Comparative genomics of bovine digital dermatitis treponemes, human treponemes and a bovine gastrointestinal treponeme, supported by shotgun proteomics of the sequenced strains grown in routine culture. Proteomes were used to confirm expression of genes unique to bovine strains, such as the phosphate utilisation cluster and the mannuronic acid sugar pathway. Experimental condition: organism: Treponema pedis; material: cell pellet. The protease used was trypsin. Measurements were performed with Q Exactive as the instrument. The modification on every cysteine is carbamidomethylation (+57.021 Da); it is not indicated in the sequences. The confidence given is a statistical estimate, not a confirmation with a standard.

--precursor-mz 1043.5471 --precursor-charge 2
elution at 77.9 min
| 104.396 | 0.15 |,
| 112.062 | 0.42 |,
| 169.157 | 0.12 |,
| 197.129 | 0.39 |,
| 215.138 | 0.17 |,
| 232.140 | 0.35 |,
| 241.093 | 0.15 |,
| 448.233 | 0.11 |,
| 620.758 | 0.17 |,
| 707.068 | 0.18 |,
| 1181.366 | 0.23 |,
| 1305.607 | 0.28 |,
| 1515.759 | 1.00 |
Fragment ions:
m/z 232.140: y2
m/z 1515.759: y14
m/z 215.138: b2
m/z 197.129: b2-H2O
Peptide matches:
1. ITELNPITQMVSLLGEDGR (60%)
Neutral mass: 2085.080 Da